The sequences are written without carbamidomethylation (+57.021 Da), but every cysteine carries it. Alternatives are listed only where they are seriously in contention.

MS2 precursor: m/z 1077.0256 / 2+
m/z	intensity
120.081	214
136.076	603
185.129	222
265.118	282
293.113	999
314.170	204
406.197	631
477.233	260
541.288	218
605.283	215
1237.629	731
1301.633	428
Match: YELAIFDPSDAVLNPM[Oxidation]WR [probable]
Mods: oxidation on M16 | Theoretical neutral mass: 2152.0299 Da | Precursor error: +3.1 ppm | Intensity explained: 100% | Bond coverage: 5 of 17 | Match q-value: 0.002 | Taxon: Synechococcus elongatus | Measured neutral mass: 2152.037 Da | Termini: one end was not made by the enzyme | Order not shown by the fragments: Y1-E2, I5-D7, P8-N14, P15-R18
Fragment annotation: 120.081 is immonium F | 136.076 is immonium Y | 185.129 is int(LA) | 265.118 is a2 | 293.113 is b2 | 314.170 is int(ELA) | 406.197 is b3 | 477.233 is b4 | 541.288 is y4-CH4SO | 605.283 is y4 | 1237.629 is y11-CH4SO | 1301.633 is y11

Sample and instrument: Sample source (organism): Synechococcus elongatus PCC 7942 = FACHB-805. Digestion: trypsin. Acquired on Q Exactive.